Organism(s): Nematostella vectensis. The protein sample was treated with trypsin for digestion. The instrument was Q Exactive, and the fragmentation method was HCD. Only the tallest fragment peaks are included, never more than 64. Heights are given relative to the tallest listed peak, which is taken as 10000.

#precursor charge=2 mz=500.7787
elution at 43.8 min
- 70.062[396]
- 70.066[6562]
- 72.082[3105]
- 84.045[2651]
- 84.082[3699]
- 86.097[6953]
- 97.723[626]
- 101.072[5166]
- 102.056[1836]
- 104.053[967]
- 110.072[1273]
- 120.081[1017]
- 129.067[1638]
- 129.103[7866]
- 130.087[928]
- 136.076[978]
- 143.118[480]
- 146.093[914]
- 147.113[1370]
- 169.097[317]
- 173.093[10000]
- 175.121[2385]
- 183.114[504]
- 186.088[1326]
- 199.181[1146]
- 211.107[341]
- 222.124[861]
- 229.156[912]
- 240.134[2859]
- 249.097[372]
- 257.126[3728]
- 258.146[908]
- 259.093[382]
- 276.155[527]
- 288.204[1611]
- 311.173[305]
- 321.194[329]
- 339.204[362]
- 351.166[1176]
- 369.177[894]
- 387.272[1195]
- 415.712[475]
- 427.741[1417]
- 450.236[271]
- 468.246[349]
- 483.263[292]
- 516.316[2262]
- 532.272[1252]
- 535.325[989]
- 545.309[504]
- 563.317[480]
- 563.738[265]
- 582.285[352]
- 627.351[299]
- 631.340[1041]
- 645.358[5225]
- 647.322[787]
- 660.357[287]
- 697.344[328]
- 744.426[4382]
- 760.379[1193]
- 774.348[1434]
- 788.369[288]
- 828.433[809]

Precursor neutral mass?
Result 999.543 Da; calc: (m/z − 1.00728) × 2.

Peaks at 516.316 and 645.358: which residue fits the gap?
The gap equals 129.042 and corresponds to glutamate (E), which has a residue mass of 129.043.

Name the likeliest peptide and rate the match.
AGQVEEVIR, probability 99%

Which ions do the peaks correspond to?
{"y1": 175.12, "y2": 288.20, "y3": 387.27, "y4": 516.32, "y5": 645.36, "y6": 744.43, "b2": 129.07, "b3": 257.13, "y5-H2O": 627.35, "y7-H2O++": 427.74, "a2": 101.07, "immonium V": 72.08, "immonium E-H2O": 84.05, "immonium L/I": 86.10, "immonium E": 102.06}

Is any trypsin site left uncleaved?
Count: 0.

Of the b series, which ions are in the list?
b2 and b3.